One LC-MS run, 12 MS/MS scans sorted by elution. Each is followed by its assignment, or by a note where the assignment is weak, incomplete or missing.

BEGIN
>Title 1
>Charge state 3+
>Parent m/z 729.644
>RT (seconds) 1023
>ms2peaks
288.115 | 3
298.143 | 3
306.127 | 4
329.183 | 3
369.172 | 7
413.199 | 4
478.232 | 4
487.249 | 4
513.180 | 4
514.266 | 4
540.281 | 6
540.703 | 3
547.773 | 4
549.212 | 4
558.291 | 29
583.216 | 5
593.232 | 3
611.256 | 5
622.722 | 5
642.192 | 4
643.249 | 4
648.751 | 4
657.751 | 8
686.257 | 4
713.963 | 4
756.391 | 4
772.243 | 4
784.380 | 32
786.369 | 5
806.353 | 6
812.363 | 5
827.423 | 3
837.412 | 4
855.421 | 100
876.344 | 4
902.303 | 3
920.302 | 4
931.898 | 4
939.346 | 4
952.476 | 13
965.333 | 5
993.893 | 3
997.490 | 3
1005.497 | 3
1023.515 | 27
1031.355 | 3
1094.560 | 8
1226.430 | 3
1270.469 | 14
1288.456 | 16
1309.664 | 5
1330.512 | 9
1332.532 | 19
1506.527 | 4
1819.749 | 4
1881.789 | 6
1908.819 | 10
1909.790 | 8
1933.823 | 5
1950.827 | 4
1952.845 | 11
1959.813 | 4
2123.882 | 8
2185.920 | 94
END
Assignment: KAEGTAPEAPAAESESTTEASE plus an aluminium ion in place of three protons (+23.958 Da), site not determined, probability 0.40
Assignments: 306.127 y3 +ASE, 329.183 b3 +KAE, 487.249 b5 +GT, 558.291 b6 +A, 784.380 b8 +PE, 855.421 b9 +A, 952.476 b10 +P, 1023.515 b11 +A, 1094.560 b12 +A, 547.773 b12^2+, 1881.789 b19, 1952.845 b20 +A, 288.115 y3-H2O, 369.172 b4-NH3, 540.281 b6-H2O, 837.412 b9-H2O, 1005.497 b11-H2O, 756.391 a8, 827.423 a9

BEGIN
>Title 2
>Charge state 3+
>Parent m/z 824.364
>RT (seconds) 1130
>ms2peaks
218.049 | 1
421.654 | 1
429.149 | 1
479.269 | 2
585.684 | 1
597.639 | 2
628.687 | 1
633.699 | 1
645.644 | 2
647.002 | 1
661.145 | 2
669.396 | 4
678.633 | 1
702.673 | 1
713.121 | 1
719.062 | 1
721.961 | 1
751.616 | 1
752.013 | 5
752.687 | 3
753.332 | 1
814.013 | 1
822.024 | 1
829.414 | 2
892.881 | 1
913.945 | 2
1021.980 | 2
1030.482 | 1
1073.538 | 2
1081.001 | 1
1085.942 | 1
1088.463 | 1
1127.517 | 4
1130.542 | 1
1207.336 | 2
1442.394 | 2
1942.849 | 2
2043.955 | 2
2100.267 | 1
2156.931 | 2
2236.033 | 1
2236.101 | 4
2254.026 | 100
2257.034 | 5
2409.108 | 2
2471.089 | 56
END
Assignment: GC[+57.0215]PD[-18.0106]TDGDGIADKDDKC[+57.0215]PTVAGPK, probability 0.30
Assignments: 669.396 y7, 829.414 y8 +C[+57.0215], 479.269 y9^2+ +K, 1030.482 y20^2+, 2254.026 y22 +PD[-18.0106], 1127.517 y22^2+, 752.013 y22^3+, 1085.942 b21^2+, 913.945 y18-NH3^2+, 1021.980 y20-NH3^2+, 2236.033 y22-H2O, 2471.089 precursor

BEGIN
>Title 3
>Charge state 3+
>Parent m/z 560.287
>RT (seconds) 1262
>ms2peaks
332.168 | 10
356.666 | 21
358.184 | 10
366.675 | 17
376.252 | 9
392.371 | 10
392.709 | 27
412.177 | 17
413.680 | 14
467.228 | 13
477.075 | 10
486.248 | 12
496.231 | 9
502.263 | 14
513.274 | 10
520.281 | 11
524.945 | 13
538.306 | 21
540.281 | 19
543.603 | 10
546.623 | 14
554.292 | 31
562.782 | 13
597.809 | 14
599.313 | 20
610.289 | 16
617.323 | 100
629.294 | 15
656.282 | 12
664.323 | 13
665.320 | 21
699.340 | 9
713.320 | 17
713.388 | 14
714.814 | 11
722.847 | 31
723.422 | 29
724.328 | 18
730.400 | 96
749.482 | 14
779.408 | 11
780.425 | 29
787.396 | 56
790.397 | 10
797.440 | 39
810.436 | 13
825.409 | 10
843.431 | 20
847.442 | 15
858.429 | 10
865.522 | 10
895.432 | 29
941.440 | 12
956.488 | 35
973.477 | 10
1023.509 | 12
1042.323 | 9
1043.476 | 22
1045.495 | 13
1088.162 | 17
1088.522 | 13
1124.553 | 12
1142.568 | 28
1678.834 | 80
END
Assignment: K[+57.0215]YHLGQDGSVYLNK, probability 0.20 / KYH[+57.0215]LGQDGSVYLNK, probability 0.20
The site of the modification is ambiguous.
Assignments (first sequence): 780.425 y7, 1023.509 y9 +QD, 486.248 b3 +K[+57.0215]YH, 392.709 b6^2+ +LGQ, 1043.476 b9 +DGS, 1142.568 b10 +V, 520.281 y4-NH3, 1124.553 b10-H2O, 562.782 b10-H2O^2+, 554.292 precursor-H2O^3+

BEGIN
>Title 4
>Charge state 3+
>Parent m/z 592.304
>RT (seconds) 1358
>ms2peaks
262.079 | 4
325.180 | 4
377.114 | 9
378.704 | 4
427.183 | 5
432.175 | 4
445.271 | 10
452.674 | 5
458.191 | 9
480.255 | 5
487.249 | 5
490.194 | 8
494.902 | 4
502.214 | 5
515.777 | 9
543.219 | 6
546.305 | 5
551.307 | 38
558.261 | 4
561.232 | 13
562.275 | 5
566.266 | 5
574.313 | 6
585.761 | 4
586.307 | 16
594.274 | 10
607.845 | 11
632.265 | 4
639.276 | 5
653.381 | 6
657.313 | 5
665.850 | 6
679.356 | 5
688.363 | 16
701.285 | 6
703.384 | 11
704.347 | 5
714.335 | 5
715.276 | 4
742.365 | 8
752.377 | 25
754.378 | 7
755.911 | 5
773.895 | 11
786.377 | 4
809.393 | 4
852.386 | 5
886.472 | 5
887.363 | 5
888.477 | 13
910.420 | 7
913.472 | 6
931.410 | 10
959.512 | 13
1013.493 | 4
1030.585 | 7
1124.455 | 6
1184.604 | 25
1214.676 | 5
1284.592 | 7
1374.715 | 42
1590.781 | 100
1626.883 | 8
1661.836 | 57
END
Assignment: LASEC[+57.0215]LAAAK[+57.0215]EEGAAVK, probability 0.45 / LASEC[+57.0215]LAAAKE[+57.0215]EGAAVK, probability 0.25
The site of the modification is ambiguous.
Assignments (first sequence): 445.271 y5, 574.313 y6 +E, 888.477 y8 +K[+57.0215]E, 959.512 y9 +A, 480.255 y9^2+, 515.777 y10^2+ +A, 551.307 y11^2+ +A, 1214.676 y12 +L, 607.845 y12^2+, 1374.715 y13 +C[+57.0215], 752.377 y14^2+ +E, 1590.781 y15 +S, 1661.836 y16 +A, 561.232 b5, 679.356 y13-NH3^2+, 543.219 b5-H2O, 657.313 b12-NH3^2+, 586.307 precursor-H2O^3+, 377.114 int SEC[+57.0215], 490.194 int SEC[+57.0215]L

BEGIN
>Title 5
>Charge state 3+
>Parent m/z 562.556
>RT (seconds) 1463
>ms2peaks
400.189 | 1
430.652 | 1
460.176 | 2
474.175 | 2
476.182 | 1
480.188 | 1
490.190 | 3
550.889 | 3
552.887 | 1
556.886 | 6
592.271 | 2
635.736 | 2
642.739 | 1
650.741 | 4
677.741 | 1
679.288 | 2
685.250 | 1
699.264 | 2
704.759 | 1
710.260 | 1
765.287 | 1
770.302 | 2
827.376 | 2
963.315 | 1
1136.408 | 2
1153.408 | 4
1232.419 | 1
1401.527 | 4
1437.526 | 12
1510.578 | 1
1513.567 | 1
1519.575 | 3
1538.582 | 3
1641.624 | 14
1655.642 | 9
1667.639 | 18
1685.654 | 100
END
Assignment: FTHFSDSFSSSENR + a calcium ion in place of two protons (+37.947 Da) (site open), probability 0.90
Assignments: 592.271 y5, 679.288 y6 +S, 1153.408 y10, 650.741 y11^2+ +F, 1437.526 y12 +H, 1538.582 y13 +T, 430.652 b7^2+, 699.264 b12^2+, 400.189 y3-H2O, 710.260 y12-H2O^2+, 556.886 precursor-NH3^3+, 1685.654 precursor

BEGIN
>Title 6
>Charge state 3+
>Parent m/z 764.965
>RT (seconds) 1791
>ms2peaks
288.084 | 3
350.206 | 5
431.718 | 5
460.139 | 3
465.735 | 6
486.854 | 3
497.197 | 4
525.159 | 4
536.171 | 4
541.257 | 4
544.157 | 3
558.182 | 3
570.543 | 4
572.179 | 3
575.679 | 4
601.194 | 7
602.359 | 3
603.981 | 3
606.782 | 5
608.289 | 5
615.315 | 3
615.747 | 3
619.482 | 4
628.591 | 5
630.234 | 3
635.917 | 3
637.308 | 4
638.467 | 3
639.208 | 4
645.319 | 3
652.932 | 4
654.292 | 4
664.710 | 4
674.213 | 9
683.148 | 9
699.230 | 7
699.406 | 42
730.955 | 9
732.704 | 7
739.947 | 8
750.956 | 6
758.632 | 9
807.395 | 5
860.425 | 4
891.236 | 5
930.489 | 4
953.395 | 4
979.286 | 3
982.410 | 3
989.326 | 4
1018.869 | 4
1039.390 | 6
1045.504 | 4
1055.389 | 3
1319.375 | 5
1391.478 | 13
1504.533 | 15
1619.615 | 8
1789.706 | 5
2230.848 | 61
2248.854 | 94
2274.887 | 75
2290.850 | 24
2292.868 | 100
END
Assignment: DTDGDGIYDKDDAC[+57.0215]PDVAGLK, carrying an iron(III) ion in place of three protons (+52.911 Da) at an undetermined site, probability 0.40
Assignments: 602.359 y6, 699.406 y7 +P, 350.206 y7^2+, 930.489 y9 +AC[+57.0215], 465.735 y9^2+, 1045.504 y10 +D, 1619.615 y14, 1789.706 y16 +GI, 558.182 b10-H2O^2+

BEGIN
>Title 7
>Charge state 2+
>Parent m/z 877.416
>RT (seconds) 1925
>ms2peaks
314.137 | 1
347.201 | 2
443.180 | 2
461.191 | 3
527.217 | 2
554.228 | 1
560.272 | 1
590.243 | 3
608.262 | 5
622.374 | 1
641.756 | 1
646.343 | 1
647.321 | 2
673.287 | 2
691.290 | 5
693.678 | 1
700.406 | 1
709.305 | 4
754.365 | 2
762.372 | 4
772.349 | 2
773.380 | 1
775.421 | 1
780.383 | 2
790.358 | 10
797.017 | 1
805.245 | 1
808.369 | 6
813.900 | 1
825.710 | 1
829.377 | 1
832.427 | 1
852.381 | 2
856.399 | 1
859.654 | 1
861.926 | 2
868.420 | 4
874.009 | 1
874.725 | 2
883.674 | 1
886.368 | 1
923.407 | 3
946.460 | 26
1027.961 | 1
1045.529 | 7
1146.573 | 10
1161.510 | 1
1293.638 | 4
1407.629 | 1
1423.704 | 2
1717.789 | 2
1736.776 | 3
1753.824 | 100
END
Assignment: ETTEFTVN[+0.9840]GQDALATR, probability 0.80 / ETTEFTVNGQ[+0.9840]DALATR, probability 0.15
The site of the modification is ambiguous.
From protein: Outer membrane protein beta-barrel domain-containing protein (BKM63_07515, A0A1J7CAI1)
Assignments (first sequence): 347.201 y3 +ATR, 646.343 y6 +DAL, 946.460 y9 +N[+0.9840]GQ, 1045.529 y10 +V, 1146.573 y11 +T, 1293.638 y12 +F, 647.321 y12^2+, 762.372 y14^2+ +TE, 461.191 b4, 608.262 b5 +F, 709.305 b6 +T, 808.369 b7 +V, 923.407 b8 +N[+0.9840], 1407.629 b13, 314.137 b3-H2O, 443.180 b4-H2O, 590.243 b5-H2O, 691.290 b6-H2O, 790.358 b7-H2O, 780.383 a7, 868.420 precursor-H2O^2+, 1753.824 precursor

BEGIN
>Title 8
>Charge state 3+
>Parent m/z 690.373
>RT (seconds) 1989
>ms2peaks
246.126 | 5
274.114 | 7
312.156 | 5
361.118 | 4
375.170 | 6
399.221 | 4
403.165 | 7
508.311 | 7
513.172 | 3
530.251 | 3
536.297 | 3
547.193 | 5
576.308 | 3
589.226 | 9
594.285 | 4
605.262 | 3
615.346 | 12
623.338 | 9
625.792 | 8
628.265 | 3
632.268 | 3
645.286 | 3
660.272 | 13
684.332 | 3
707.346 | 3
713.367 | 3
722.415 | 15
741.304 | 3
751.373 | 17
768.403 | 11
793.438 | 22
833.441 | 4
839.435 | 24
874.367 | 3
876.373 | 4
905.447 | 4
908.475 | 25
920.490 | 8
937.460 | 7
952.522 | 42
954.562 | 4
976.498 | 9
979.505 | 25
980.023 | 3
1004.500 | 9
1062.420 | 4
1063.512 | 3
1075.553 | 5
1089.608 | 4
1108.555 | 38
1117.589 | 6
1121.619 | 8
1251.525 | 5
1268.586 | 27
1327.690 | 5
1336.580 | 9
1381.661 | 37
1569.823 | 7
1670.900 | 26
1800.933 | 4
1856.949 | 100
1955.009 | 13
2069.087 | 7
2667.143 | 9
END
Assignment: IVGETGGKDFIIAH[+15.9949]PSANVK, probability 0.40
Assignments: 615.346 y6, 768.403 y7 +H[+15.9949], 839.435 y8 +A, 952.522 y9 +I, 1327.690 y12 +DFI, 1569.823 y15 +GGK, 1670.900 y16 +T, 1856.949 y18 +GE, 399.221 b4, 1004.500 b10, 1117.589 b11 +I, 751.373 y7-NH3

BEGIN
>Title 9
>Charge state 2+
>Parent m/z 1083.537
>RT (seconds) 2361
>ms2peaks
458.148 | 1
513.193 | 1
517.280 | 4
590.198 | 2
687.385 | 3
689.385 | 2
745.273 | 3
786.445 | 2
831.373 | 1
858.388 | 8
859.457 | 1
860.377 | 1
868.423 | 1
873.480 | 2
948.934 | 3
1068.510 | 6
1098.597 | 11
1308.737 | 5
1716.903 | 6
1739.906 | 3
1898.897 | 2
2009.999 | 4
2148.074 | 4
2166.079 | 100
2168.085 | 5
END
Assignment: GVIT[-18.0106]DSDGMPLPGASVAVQGGQK, probability 0.10 / GVITDS[-18.0106]DGMPLPGASVAVQGGQK, probability 0.10 / GVITD[-18.0106]SDGMPLPGASVAVQGGQK, probability 0.10 / GVITDSD[-18.0106]GMPLPGASVAVQGGQK, probability 0.10
The site of the modification is ambiguous.
Assignments (first sequence): 517.280 y5, 687.385 y7 +AV, 786.445 y8 +V, 873.480 y9 +S, 1098.597 y12 +PGA, 1308.737 y14 +PL, 2009.999 y21, 858.388 b9, 1068.510 b11 +PL

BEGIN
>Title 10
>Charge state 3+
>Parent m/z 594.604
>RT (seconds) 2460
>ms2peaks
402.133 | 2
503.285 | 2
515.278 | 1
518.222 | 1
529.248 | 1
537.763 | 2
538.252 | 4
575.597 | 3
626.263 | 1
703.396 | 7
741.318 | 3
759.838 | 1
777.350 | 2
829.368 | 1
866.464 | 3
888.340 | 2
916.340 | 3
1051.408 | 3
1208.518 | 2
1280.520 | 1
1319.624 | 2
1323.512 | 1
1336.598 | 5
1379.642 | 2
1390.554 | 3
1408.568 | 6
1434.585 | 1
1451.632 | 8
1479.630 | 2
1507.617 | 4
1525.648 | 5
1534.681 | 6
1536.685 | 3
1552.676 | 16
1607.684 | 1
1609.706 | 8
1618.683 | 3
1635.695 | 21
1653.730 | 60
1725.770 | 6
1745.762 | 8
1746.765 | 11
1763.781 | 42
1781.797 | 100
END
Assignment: GATTDFDGLYSIEVQK, carrying a potassium ion in place of a proton (+37.956 Da) at an undetermined site, probability 0.90
Assignments: 503.285 y4, 703.396 y6 +SI, 866.464 y7 +Y, 1336.598 y11, 1451.632 y12 +D, 1552.676 y13 +T, 1653.730 y14 +T, 575.597 y15^3+ +A, 916.340 b9, 1408.568 b13, 1507.617 b14 +V, 1635.695 b15 +Q, 1434.585 y12-NH3, 1534.681 y13-H2O, 1390.554 b13-H2O, 1618.683 b15-NH3, 888.340 a9, 1479.630 a14, 1607.684 a15, 1781.797 precursor

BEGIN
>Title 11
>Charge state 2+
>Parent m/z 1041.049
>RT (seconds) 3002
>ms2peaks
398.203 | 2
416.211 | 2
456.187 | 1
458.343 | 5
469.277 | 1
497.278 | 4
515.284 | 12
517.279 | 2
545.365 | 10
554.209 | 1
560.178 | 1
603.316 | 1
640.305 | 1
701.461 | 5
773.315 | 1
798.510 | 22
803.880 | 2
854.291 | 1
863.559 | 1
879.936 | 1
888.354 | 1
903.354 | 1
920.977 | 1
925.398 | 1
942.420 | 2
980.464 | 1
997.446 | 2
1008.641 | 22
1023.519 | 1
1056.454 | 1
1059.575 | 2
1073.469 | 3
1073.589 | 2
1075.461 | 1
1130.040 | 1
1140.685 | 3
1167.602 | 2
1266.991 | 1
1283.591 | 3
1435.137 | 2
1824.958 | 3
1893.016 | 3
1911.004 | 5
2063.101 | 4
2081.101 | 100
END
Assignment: AVSGTVSDN[-17.0265]AGMPLPGVSVLVK, probability 0.35
Assignments: 545.365 y5, 701.461 y7 +GV, 798.510 y8 +P, 1008.641 y10 +PL, 1911.004 y20, 416.211 b5, 515.284 b6 +V, 942.420 b11, 1073.469 b12 +M, 1283.591 b14 +PL, 1893.016 y20-H2O, 398.203 b5-H2O, 497.278 b6-H2O, 925.398 b11-NH3, 2081.101 precursor

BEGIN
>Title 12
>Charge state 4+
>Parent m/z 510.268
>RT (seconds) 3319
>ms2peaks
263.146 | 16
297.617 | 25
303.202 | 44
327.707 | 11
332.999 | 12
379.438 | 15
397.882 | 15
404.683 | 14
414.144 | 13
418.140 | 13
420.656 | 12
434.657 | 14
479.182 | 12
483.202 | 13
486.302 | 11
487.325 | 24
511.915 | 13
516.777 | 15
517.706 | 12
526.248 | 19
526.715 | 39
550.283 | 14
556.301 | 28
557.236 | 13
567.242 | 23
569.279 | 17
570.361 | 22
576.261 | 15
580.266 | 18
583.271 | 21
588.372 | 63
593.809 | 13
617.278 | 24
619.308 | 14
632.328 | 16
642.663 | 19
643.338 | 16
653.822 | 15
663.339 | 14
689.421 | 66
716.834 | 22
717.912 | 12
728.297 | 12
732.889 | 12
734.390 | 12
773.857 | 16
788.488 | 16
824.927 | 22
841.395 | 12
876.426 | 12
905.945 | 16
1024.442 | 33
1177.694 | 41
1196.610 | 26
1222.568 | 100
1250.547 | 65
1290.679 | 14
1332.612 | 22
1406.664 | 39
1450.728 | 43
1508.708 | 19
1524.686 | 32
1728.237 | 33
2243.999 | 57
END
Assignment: LAGDAQELESVVVTTALGVK, carrying a potassium ion in place of a proton (+37.956 Da) at an undetermined site, probability 0.40
Assignments: 303.202 y3 +GVK, 487.325 y5 +AL, 588.372 y6 +T, 689.421 y7 +T, 788.488 y8 +V, 570.361 y6-H2O, 732.889 y14-H2O^2+, 1332.612 b13-NH3

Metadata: Species of origin: Flavobacterium johnsoniae. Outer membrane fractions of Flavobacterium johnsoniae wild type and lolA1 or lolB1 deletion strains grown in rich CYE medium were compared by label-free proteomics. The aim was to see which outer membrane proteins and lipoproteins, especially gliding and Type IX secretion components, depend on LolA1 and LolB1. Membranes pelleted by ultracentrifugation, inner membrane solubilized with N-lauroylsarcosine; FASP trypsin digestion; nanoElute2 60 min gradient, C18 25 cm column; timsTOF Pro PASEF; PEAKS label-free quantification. Protease for the digest: trypsin. Instrument used: timsTOF Pro.